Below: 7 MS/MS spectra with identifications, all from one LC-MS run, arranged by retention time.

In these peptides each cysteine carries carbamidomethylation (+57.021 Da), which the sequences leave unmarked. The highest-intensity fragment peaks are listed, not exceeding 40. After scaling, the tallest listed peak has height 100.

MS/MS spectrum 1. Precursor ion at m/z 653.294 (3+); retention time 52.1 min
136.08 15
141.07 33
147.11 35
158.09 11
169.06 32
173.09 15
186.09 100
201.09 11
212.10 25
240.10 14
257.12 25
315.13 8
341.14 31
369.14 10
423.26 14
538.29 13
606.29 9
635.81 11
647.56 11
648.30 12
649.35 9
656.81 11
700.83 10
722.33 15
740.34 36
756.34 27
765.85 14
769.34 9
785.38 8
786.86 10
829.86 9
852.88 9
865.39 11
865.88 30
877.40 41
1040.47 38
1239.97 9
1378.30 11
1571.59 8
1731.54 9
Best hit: ANAEEMTK(+43.01)YHSDDYIK
Confidence in the match: 0.99
Identified fragments:
186.09 b2
877.40 y7
1040.47 y8
740.34 y6
147.11 y1
169.06 b2-NH3
257.12 b3
173.09 int(AE-CO)
136.08 immonium Y
722.33 y11^2
423.26 y3
240.10 b3-NH3
538.29 y4
648.30 y10-NH3^2
201.09 int(AE)
158.09 a2
656.81 y10^2
786.86 y12^2
369.14 b4-NH3
606.29 y9^2

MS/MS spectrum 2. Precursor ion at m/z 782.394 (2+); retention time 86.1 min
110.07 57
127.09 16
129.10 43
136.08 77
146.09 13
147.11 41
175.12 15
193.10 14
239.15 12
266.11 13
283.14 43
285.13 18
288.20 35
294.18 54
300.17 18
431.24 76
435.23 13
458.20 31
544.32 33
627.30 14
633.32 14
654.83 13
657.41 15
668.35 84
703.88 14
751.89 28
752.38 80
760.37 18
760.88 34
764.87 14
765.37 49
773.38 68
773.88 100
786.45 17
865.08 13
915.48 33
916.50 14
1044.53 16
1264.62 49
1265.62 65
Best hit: (+43.01)-QKGYEEEIIHFK
Confidence in the match: 0.99
Identified fragments:
773.88 p-NH3^2
136.08 immonium Y
431.24 y3
773.38 p-H2O^2
1265.62 y10 isotope
110.07 immonium H
294.18 y2
1264.62 y10
129.10 y1-H2O
283.14 b2-NH3
147.11 y1
915.48 y7
544.32 y4
300.17 b2
285.13 int(HF)
786.45 y6
1044.53 y8
657.41 y5
627.30 b10-NH3^2

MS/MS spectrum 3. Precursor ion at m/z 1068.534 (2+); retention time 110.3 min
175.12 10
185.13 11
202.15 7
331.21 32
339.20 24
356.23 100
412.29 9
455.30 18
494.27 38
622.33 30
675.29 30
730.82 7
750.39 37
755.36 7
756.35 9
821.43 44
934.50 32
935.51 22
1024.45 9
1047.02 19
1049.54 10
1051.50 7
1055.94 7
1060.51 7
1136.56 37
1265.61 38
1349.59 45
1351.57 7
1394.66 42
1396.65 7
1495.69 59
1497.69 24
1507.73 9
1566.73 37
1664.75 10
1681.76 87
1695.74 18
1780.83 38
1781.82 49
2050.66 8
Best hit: (+43.01)-LAKVDATEESDLAQQYGVR
Confidence in the match: 0.98
Identified fragments:
356.23 b3
1681.76 y15
1495.69 y13
1781.82 y16 isotope
821.43 y7
1394.66 y12
1265.61 y11
1780.83 y16
494.27 y4
750.39 y6
1566.73 y14
1136.56 y10
331.21 y3
622.33 y5
1497.69 b14-NH3
339.20 b3-NH3
455.30 b4
185.13 int(LA)
1049.54 y9
175.12 y1
1664.75 y15-NH3

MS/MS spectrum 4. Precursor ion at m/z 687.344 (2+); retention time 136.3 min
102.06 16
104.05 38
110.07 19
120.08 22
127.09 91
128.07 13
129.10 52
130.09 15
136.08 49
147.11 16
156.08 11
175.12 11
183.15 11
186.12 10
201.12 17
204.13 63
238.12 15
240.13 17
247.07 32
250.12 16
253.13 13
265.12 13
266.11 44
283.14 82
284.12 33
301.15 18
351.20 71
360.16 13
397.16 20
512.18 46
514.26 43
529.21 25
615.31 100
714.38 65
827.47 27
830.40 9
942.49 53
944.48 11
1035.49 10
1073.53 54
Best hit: (+43.01)-EKMDLVTYFGK
Confidence in the match: 0.99
Identified fragments:
615.31 y5
283.14 b2-H2O
351.20 y3
714.38 y6
204.13 y2
1073.53 y9
942.49 y8
129.10 y1-H2O
136.08 immonium Y
514.26 y4
104.05 immonium M
284.12 b2-NH3
247.07 int(MD)
827.47 y7
529.21 b4-H2O
120.08 immonium F
301.15 b2
201.12 int(VT)
147.11 y1
102.06 immonium E
130.09 y1-NH3
265.12 int(TY)
360.16 int(MDL)
186.12 y2-H2O

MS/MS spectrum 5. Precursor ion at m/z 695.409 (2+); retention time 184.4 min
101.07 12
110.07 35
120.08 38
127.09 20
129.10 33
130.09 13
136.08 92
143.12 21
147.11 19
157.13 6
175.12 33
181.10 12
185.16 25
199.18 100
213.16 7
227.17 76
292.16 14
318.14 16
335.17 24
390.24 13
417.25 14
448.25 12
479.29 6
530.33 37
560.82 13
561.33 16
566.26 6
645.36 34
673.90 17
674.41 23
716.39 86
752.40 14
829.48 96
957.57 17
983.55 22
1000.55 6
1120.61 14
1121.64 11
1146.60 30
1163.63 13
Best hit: (+43.01)-LLYKLADLIER
Confidence in the match: 0.99
Identified fragments:
199.18 int(LI-CO)
829.48 y7
136.08 immonium Y
716.39 y6
227.17 int(LI)
530.33 y4
645.36 y5
129.10 a1
175.12 y1
957.57 y8
292.16 int(YK)
417.25 y3
560.82 y9^2
479.29 y8^2

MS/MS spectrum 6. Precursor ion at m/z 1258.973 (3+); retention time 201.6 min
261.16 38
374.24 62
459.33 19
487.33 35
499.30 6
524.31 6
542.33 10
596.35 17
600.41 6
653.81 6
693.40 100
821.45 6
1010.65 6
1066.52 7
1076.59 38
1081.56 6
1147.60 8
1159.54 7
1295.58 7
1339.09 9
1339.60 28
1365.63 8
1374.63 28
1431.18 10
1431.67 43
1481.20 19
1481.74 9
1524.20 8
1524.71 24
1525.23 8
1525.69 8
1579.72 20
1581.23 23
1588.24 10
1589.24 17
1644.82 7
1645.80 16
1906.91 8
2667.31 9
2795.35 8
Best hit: IFLLIQSVLASSADADHSPSSQGSSEAPASQPPPQVR
Confidence in the match: 0.90
Identified fragments:
693.40 y6
374.24 b3
1076.59 y10
261.16 b2
487.33 b4
1374.63 y28^2
1524.71 y31^2 isotope
1579.72 y32-NH3^2
459.33 a4
596.35 y5
1588.24 y32^2
1431.18 y29^2
1339.09 y27^2
1147.60 y11
1365.63 y28-H2O^2
1906.91 y19
1524.20 y31^2
1644.82 y33^2
1295.58 y26^2
821.45 y7
499.30 y4
600.41 b5

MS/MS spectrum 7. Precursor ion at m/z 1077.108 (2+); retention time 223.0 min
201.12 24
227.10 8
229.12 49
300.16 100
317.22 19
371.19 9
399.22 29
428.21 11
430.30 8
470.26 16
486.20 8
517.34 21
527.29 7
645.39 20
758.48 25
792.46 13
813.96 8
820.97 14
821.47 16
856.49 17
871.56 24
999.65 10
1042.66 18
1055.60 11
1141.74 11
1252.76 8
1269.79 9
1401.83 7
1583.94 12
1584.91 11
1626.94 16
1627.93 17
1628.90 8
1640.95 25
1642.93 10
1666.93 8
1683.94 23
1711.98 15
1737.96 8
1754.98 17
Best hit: DLAVAGPEMQVK(+43.01)LLQSLGLK
Confidence in the match: 0.99
Identified fragments:
300.16 b3
229.12 b2
399.22 b4
758.48 y7
871.56 y8
201.12 a2
1683.94 y15
517.34 y5
645.39 y6
317.22 y3
1042.66 y9
1627.93 y14 isotope
1754.98 y16
470.26 b5
1626.94 y14
1141.74 y10
1269.79 y11
1737.96 y16-NH3
227.10 int(PE)
430.30 y4
486.20 int(PEMQ)
813.96 y14^2
1666.93 y15-NH3
1252.76 y11-NH3
527.29 b6

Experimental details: Biological source: Homo sapiens. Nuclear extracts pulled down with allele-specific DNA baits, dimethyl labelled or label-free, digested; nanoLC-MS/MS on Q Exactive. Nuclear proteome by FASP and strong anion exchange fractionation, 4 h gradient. The sample: strain: LoVo. The protease here was trypsin. Fragmented by HCD.